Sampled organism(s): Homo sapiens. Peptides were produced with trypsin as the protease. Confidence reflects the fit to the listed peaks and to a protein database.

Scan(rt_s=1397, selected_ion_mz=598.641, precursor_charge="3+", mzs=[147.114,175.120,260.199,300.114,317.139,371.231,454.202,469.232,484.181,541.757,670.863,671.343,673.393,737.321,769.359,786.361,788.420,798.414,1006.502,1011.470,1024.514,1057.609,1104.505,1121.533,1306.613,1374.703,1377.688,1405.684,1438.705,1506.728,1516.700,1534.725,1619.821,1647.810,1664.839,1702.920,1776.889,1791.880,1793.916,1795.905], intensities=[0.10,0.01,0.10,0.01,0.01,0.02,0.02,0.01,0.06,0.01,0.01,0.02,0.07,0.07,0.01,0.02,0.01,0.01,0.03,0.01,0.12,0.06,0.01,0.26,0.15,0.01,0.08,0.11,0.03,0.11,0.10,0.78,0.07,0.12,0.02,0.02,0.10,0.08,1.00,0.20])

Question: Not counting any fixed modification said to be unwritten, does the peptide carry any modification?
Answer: Yes, it has carbamidomethylation on C1 and deamidation on N9.

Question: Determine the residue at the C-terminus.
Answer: Lysine (K).

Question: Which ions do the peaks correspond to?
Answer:
147.114	y1
260.199	y2
673.393	y6
788.420	y7
1057.609	y9
670.863	y12++
317.139	b2
454.202	b3
737.321	b6
1006.502	b8
1121.533	b9
1306.613	b11
1405.684	b12
1534.725	b13
1647.810	b14
371.231	y3-H2O
300.114	b2-NH3
1104.505	b9-NH3
1377.688	a12
1506.728	a13
1619.821	a14
1793.916	precursor

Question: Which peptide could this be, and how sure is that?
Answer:
- C[Carbamidomethyl]RHPGELRN[Deamidated]GQVEIK (0.99)

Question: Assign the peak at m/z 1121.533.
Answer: The peak at m/z 1121.533 is assigned to b9, which represents the first 9 residues (CRHPGELRN), charge 1+.

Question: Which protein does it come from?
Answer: C4b-binding protein alpha chain (C4BPA, P04003), residues 113 to 127.

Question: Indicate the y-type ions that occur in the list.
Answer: y1, y2, y6, y7, y9 and y12.